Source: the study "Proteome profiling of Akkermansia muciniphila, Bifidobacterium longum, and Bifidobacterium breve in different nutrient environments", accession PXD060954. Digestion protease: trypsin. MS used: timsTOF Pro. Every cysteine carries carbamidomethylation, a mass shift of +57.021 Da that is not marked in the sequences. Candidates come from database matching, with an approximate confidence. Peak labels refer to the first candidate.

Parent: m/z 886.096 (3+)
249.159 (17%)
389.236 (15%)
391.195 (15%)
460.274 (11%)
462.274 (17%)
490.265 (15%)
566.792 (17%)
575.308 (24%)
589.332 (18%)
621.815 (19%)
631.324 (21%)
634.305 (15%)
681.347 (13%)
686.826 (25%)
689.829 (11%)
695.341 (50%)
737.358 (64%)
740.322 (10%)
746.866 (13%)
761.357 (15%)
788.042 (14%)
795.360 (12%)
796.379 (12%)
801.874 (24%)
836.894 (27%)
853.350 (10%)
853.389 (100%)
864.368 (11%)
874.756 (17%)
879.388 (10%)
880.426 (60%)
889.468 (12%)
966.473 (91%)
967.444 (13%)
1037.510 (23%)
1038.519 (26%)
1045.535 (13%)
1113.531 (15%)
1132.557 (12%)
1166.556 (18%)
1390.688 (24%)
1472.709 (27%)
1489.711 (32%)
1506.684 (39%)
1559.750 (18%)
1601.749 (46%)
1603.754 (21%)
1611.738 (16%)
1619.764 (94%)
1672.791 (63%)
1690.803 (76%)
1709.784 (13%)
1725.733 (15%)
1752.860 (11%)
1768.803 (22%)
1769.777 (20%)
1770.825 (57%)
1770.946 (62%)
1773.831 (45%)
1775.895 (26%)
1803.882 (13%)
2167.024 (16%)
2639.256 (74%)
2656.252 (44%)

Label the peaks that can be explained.
389.236 [y3], 460.274 [y4], 575.308 [y5], 853.389 [y7], 966.473 [y8], 1037.510 [y9], 1166.556 [y10], 634.305 [y11++], 1611.738 [y14], 2167.024 [y19], 391.195 [b3], 490.265 [b4], 589.332 [b5], 1045.535 [b9], 566.792 [b10++], 695.341 [b12++], 1619.764 [b14], 1690.803 [b15], 1803.882 [b16], 689.829 [y12-H2O++], 1506.684 [y13-H2O], 621.815 [b11-H2O++], 686.826 [b12-NH3++], 1472.709 [b13-H2O], 737.358 [b13-NH3++], 1601.749 [b14-H2O], 801.874 [b14-NH3++], 1672.791 [b15-H2O], 836.894 [b15-H2O++], 249.159 [a2], 1775.895 [a16], 880.426 [precursor-NH3+++], 2656.252 [precursor], 1038.519 [y9 M+1]

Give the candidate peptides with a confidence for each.
  LYNVVHYGVSQETEAIDYDALEK (very high, 99%)

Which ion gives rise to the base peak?
mz=853.389; ion=y7; description=the last 7 residues (DYDALEK), charge 1+

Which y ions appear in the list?
y3, y4, y5, y7, y8, y9, y10, y11, y14 and y19.

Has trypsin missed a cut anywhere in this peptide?
No missed cleavages.